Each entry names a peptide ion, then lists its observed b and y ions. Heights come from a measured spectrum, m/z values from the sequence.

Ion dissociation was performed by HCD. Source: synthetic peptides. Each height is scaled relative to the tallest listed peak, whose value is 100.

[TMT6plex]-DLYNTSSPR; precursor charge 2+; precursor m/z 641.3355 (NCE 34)
345.1971;100 b(1)
937.4738;48 y(8)
458.2812;45 b(2)
272.1717;39 y(2)
621.3445;36 b(3)
1010.4992;33 b(7)
175.1190;32 y(1)
735.3875;27 b(4)
824.3897;24 y(7)
923.4672;20 b(6)
661.3264;18 y(6)
836.4351;18 b(5)
359.2037;14 y(3)
446.2358;12 y(4)
547.2834;12 y(5)

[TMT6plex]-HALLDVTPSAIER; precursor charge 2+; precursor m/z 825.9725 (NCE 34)
872.4836;100 y(8)
367.2291;93 b(1)
438.2662;76 b(2)
779.4613;72 b(5)
1284.7158;72 y(12)
175.1190;58 y(1)
551.3503;57 b(3)
1100.5946;46 y(10)
1213.6787;44 y(11)
987.5106;39 y(9)
664.4344;27 b(4)
979.5774;26 b(7)
672.3675;25 y(6)
878.5297;21 b(6)
773.4152;19 y(7)
490.2923;13 b(7)^2+
1476.8259;12 b(12)
1234.6993;8 b(10)
439.7685;5 b(6)^2+
582.3347;5 b(9)^2+
488.2827;4 y(4)
538.8187;4 b(8)^2+
304.1616;3 y(2)

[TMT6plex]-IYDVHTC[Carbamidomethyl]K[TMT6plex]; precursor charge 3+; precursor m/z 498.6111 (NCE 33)
621.3445;100 b(3)
637.3541;66 y(3)
536.3064;35 y(2)
720.4130;35 b(4)
437.2443;25 y(5)^2+
387.7101;23 y(4)^2+
376.2757;17 y(1)
429.2396;16 b(5)^2+
479.7634;7 b(6)^2+
559.7787;7 b(7)^2+
343.2543;6 b(1)
506.3176;5 b(2)
774.4130;3 y(4)
268.6568;2 y(2)^2+
319.1807;2 y(3)^2+
857.4719;2 b(5)
494.7578;1 y(6)^2+
576.2895;1 y(7)^2+

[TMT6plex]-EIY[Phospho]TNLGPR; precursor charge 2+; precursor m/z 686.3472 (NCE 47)
359.2128;100 b(1)
472.2969;63 b(2)
175.1190;61 y(1)
329.1932;42 y(3)
272.1717;29 y(2)
442.2773;23 y(4)
930.4171;22 b(5)
715.3265;21 b(3)
556.3202;8 y(5)
657.3679;8 y(6)
816.3742;7 b(4)

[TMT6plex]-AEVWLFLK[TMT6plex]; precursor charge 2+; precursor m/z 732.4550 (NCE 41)
430.2499;100 b(2)
376.2757;86 y(1)
529.3184;73 b(3)
715.3976;54 b(4)
636.4282;34 y(3)
489.3598;33 y(2)
828.4817;32 b(5)
749.5123;28 y(4)
301.2073;24 b(1)
935.5916;15 y(5)
975.5501;15 b(6)

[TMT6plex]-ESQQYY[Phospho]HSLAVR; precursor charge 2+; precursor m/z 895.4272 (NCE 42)
175.1190;100 y(1)
359.2128;70 b(1)
702.3620;62 b(4)
865.4253;47 b(5)
446.2448;32 b(2)
545.3406;31 y(5)
574.3034;30 b(3)
345.2245;27 y(3)
274.1874;24 y(2)
1108.4550;22 b(6)
458.3085;18 y(4)
666.7766;16 b(8)^2+
682.3995;13 y(6)
1615.7355;11 b(11)
623.2606;8 b(7)^2+

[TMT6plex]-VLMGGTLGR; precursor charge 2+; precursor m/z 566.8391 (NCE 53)
329.2386;100 b(1)
175.1190;86 y(1)
442.3227;81 b(2)
687.4061;27 b(5)
630.3846;25 b(4)
573.3632;21 b(3)
232.1404;20 y(2)
345.2245;10 y(3)
560.3151;10 y(6)
691.3556;6 y(7)
788.4538;6 b(6)
503.2936;5 y(5)
804.4396;5 y(8)

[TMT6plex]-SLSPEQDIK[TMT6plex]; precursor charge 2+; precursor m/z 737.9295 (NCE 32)
489.3598;100 y(2)
517.3184;79 b(3)
986.4992;62 b(7)
958.5406;60 y(6)
376.2757;48 y(1)
430.2863;47 b(2)
317.2022;41 b(1)
1045.5728;28 y(7)
732.4453;17 y(4)
743.4137;16 b(5)
604.3867;15 y(3)
1099.5833;11 b(8)
1158.6567;11 y(8)
871.4723;9 b(6)
479.7740;6 y(6)^2+
861.4879;5 y(5)
523.2900;2 y(7)^2+
614.3711;1 b(4)

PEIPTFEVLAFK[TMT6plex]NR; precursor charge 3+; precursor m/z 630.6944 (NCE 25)
775.9482;100 y(11)^2+
227.1026;36 b(2)
340.1867;22 b(3)
832.4903;20 y(12)^2+
897.0116;8 y(13)^2+
727.4219;4 y(10)^2+
603.3638;2 y(8)^2+
676.8980;2 y(9)^2+
538.8425;1 y(7)^2+

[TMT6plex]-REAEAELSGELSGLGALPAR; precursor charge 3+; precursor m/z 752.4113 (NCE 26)
707.8724;100 b(11)^2+
651.3304;98 b(10)^2+
751.3884;73 b(12)^2+
584.3515;62 y(6)
841.4890;59 y(9)
836.4412;52 b(14)^2+
754.4570;45 y(8)
779.8992;39 b(13)^2+
343.2088;35 y(3)
558.2983;30 b(8)^2+
514.7823;29 b(7)^2+
458.2403;24 b(6)^2+
957.0125;24 b(17)^2+
900.4705;21 b(16)^2+
864.9519;18 b(15)^2+
954.5731;18 y(10)
456.2929;15 y(4)
586.8091;15 b(9)^2+
697.4355;15 y(7)
527.3300;12 y(5)
1140.6372;9 y(12)
175.1190;8 y(1)
358.2004;7 b(4)^2+
1227.6692;7 y(13)
915.4733;6 b(6)
1028.5574;4 b(7)
1083.6157;4 y(11)
477.7902;3 y(10)^2+
1115.5895;3 b(8)
1340.7533;3 y(14)
349.2214;2 y(7)^2+
393.7190;2 b(5)^2+
421.2481;2 y(9)^2+
586.3510;2 b(3)
614.3383;2 y(13)^2+
1041.0575;2 b(19)^2+
1172.6108;2 b(9)
258.1606;1 b(2)^2+
786.4307;1 b(5)

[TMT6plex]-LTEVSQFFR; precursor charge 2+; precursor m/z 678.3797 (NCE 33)
175.1190;100 y(1)
343.2543;98 b(1)
1013.5051;80 y(8)
573.3445;77 b(3)
672.4130;67 b(4)
887.5035;66 b(6)
783.4148;42 y(6)
1034.5720;36 b(7)
759.4450;30 b(5)
444.3019;27 b(2)
684.3464;27 y(5)
1181.6404;22 b(8)
912.4574;18 y(7)
322.1874;14 y(2)
469.2558;10 y(3)
597.3143;8 y(4)

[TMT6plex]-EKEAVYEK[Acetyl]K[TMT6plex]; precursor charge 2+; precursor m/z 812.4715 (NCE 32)
376.2757;100 y(1)
487.3078;57 b(2)
546.3813;54 y(2)
1248.6674;38 b(8)
838.4872;37 y(4)
1137.6353;31 y(7)
786.4559;23 b(5)
1078.5618;15 b(7)
949.5192;5 b(6)

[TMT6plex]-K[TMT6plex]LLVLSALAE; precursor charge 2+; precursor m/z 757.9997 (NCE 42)
556.8940;100 b(6)^2+
513.3780;79 b(5)^2+
592.4125;22 b(7)^2+
813.5963;15 b(3)
219.0975;13 y(2)
587.4281;13 b(1)
148.0604;12 y(1)
912.6647;12 b(4)
700.5121;9 b(2)
1025.7487;6 b(5)
1112.7808;6 b(6)
648.9546;2 b(8)^2+
1183.8179;2 b(7)

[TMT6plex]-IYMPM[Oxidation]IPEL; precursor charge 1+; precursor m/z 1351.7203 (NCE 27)
637.3581;100 b(3)
994.5303;85 b(6)
715.3695;32 y(6)
506.3176;28 b(2)
881.4462;25 b(5)
343.2543;13 b(1)
846.4100;6 y(7)
1220.6256;6 b(8)
471.2813;4 y(4)
734.4108;3 b(4)
1009.4733;2 y(8)